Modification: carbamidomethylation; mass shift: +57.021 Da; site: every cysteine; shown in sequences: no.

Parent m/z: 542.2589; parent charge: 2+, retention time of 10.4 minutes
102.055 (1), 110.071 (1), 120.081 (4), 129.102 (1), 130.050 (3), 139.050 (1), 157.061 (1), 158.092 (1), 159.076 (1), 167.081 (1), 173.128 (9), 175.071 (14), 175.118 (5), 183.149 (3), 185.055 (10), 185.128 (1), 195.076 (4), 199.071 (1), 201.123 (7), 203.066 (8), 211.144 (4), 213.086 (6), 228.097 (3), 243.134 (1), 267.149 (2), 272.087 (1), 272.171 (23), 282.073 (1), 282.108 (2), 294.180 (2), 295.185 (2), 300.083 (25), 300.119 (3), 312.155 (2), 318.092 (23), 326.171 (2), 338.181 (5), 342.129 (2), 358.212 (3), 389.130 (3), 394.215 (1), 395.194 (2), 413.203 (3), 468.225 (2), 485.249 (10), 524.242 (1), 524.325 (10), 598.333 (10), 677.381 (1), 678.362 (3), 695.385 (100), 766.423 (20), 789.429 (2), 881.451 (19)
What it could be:
1. DSDAPLFYR	almost certain, 99%
Molecular formula: C49H70N12O16; Theoretical neutral mass: 1082.5033 Da; Error: -0.0 ppm; Explained intensity: 72%; Backbone bonds with an ion: 7 of 8; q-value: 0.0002; Neutral mass: 1082.503 Da; Order not fixed by the main ion series: D1-S2
Ion assignments:
imm. F: 120.081
y1-NH3: 158.092
a2: 175.071
y1: 175.118
internal-PL-CO: 183.149
b2-H2O: 185.055
b2: 203.066
internal-PL: 211.144
b3-H2O: 300.083
b3: 318.092
y2: 338.181
internal-PLF: 358.212
b4: 389.130
y3-NH3: 468.225
y3: 485.249
y4: 598.333
y5-NH3: 678.362
y5: 695.385
y6: 766.423
y7: 881.451

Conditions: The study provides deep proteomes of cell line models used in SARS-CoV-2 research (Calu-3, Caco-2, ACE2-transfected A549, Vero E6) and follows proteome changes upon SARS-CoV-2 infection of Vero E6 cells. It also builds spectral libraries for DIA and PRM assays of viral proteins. Sample details: material: cells. enzyme=trypsin. Note that the instrument was Orbitrap Fusion Lumos.